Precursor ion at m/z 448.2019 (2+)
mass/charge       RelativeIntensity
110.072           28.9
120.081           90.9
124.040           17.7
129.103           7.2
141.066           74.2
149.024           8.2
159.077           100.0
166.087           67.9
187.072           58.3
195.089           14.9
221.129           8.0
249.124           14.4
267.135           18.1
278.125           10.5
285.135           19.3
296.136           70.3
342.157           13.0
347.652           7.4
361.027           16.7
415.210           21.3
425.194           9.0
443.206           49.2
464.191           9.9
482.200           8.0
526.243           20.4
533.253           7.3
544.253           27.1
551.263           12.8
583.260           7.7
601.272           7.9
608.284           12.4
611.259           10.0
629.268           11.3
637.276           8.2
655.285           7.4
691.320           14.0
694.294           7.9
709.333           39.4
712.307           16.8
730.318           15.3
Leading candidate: GETGHFTF
Probability correct: 0.99
PTMs: none | Chemical formula: C41H54N10O13 | Monoisotopic mass: 894.3872 Da | Source protein: Pregnancy-specific beta-1-glycoprotein 3 (PSG3, Q16557) | Protein positions: 133-140 | Protein's organism: Homo sapiens | Order taken from the database: G1-E2
Fragment ions: 110.07 (imm H) | 120.08 (imm F) | 159.08 (a2) | 166.09 (y1) | 187.07 (b2) | 195.09 (int(GH)) | 249.12 (y2-H2O) | 267.14 (y2) | 278.13 (int(TGH-H2O)) | 285.14 (int(HF)) | 296.14 (int(TGH)) | 342.16 (int(GHF)) | 443.21 (int(TGHF)) | 464.19 (b5-H2O) | 482.20 (b5) | 533.25 (y4-H2O) | 551.26 (y4) | 601.27 (a6) | 608.28 (y5) | 611.26 (b6-H2O) | 629.27 (b6) | 691.32 (y6-H2O) | 709.33 (y6) | 712.31 (b7-H2O) | 730.32 (b7)

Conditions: The biological material was derived from Homo sapiens. Method used for fragmentation: HCD.